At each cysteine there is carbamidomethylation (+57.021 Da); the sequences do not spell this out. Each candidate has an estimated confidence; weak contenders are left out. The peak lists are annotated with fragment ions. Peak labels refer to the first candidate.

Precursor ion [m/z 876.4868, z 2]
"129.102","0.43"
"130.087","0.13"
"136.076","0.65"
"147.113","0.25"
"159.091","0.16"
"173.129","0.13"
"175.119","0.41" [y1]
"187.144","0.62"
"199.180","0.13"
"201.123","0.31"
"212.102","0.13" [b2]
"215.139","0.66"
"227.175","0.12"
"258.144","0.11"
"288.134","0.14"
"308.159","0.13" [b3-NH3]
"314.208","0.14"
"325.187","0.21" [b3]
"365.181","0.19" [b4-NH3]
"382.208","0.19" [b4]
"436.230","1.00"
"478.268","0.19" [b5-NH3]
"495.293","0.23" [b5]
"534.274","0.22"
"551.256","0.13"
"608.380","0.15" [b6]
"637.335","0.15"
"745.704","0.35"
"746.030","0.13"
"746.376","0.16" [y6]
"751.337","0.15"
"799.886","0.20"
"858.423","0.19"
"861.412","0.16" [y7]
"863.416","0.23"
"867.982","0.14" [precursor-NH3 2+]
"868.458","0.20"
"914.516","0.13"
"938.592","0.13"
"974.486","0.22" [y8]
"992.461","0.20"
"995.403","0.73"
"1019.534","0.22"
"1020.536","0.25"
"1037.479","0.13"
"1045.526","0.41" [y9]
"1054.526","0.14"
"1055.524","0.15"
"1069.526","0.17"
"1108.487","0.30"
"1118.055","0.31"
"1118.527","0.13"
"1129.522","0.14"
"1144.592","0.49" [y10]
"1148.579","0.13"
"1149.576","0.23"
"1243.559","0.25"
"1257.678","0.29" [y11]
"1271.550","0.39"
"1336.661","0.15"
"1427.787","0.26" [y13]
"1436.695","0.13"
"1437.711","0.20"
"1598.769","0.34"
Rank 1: NPLGLIVALDENKEAR (99%)
Modified residues: none
Calculated monoisotopic mass: 1750.9577 Da
Explained intensity: 25%
Cleavages seen: 10 of 15
Source protein: Sucrase-isomaltase, intestinal (Mgam, A0A571BF69)
Protein positions: 810-825
Species: Mus musculus
Order not shown by the fragments: N1-P2, E11-A15
Apparently also in the isolation window: RSESYQEDIYPPTAAAQPSLTAHEWLSGMNR (4+, m/z 877.17): b6 751.337, y7 863.416, y8 992.461, b8 995.403, b9 1108.487, y9 1129.522, b10 1271.550, y14 1598.769

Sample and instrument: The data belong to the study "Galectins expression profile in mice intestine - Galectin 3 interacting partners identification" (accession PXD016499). The sample under study is from Mus musculus. Sample conditions: strain: C57BL/6; material: jejunum enterocytes. Digestion was done with trypsin. Spectra were acquired by HCD fragmentation.